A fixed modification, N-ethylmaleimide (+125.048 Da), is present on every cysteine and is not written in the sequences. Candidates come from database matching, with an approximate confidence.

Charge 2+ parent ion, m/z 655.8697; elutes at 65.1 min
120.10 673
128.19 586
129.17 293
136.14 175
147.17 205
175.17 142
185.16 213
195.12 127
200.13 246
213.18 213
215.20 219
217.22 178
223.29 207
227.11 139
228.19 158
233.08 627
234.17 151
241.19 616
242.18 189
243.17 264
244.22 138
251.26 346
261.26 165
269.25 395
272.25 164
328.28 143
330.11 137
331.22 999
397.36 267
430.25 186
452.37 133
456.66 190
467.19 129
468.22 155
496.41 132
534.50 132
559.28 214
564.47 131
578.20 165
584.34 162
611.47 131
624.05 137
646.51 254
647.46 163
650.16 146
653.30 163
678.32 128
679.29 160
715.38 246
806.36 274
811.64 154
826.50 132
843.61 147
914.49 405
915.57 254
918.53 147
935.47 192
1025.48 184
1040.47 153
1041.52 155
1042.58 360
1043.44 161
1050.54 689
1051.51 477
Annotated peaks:
147.17,y1
234.17,y2
331.22,y3
430.25,y4
559.28,y5
715.38,y7
843.61,y8
914.49,y9
1042.58,y10
269.25,b2
397.36,b3
468.22,b4
653.30,b6
826.50,y8-17
251.26,b2-18
128.19,a1
241.19,a2
915.57,y9 isotope
1043.44,y10 isotope
Proposed peptide: (ac)-LLQAQGVEVPSK
Posterior probability: 0.80

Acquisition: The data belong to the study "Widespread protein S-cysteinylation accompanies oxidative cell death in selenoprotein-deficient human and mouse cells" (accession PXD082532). The study's record names Homo sapiens and Mus musculus. Recorded for this sample: extract: in-gel tryptic digest. Digest: trypsin. Mass spectrometer Orbitrap Fusion Lumos, fragmentation HCD. Low-resolution MS/MS; allow 0.5 m/z on fragment masses.